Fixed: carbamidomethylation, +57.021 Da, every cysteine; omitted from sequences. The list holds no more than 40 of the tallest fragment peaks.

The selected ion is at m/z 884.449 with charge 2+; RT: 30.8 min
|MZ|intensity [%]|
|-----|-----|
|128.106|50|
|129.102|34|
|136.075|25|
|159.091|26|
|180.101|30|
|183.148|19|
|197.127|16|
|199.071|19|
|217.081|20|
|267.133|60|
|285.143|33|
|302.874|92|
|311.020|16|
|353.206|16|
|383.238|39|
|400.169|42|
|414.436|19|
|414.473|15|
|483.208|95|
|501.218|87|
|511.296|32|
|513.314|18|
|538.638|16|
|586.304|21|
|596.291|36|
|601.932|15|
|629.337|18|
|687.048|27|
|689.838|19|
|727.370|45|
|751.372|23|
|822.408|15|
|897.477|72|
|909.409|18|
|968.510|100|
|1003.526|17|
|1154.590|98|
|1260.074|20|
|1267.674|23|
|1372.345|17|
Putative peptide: (ac)-LEDTLWAGLTDQHVK
Confidence: 90%
Molecular formula: C79H122N20O26 | Intensity explained: 65% | Bond coverage: 9 of 14 | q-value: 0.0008 | Source protein: 3-ketoacyl-CoA thiolase, mitochondrial (Acaa2, Q8BWT1) | Protein positions: 144-158 | Species: Mus musculus | Precursor neutral mass: 1766.883 Da
Matched peaks: 128.106 = a1, 129.102 = y1-H2O, 159.091 = immonium W, 199.071 = internal DT-H2O, 217.081 = internal DT, 267.133 = b2-H2O, 285.143 = b2, 383.238 = y3, 400.169 = b3, 483.208 = b4-H2O, 501.218 = b4, 511.296 = y4, 596.291 = b5-H2O, 727.370 = y6, 897.477 = y8, 968.510 = y9, 1154.590 = y10, 1267.674 = y11

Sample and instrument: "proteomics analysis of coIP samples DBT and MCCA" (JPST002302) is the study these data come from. In terms of species, the sample is from Mus musculus. Sample details: genotype: wild type; treatment: IgG control pull-down. enzyme=trypsin. MS2 spectra: HCD, acquired on Q Exactive.